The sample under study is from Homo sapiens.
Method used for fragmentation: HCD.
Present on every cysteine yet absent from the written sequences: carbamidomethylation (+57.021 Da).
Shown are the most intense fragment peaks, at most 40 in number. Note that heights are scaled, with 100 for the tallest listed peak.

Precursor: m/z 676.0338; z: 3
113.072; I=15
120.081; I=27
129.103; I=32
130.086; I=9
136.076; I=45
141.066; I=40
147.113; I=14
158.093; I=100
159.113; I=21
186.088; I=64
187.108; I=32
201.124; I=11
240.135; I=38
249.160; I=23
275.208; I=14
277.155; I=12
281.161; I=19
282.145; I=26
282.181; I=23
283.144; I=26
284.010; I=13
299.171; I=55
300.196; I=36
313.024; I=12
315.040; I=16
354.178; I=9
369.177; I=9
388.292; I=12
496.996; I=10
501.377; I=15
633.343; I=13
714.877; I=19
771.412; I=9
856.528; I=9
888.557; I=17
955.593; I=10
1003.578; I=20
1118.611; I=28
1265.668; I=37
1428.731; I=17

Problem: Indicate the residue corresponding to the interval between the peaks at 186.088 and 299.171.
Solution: The interval measures 113.083 and matches leucine or isoleucine (L/I), residue mass 113.084.

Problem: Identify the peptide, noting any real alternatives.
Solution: NAISVLYFDDSSNVILKK
Confidence in the match: very strong
Competing matches: none

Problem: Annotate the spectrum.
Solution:
120.081,immonium F
129.103,y1-H2O
130.086,y1-NH3
136.076,immonium Y
147.113,y1
158.093,a2
159.113,int(SV-CO)
186.088,b2
187.108,int(SV)
201.124,int(IS)
249.160,int(LY-CO)
275.208,y2
277.155,int(LY)
281.161,b3-H2O
282.145,b3-NH3
299.171,b3
369.177,b4-NH3
388.292,y3
501.377,y4
633.343,y11^2
714.877,y12^2
771.412,y13^2
888.557,y8
1003.578,y9
1118.611,y10
1265.668,y11
1428.731,y12

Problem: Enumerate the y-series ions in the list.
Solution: y1, y2, y3, y4, y8, y9, y10, y11, y12 and y13.

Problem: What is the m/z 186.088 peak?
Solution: m/z 186.088: b2, the first 2 residues (NA), charge 1+.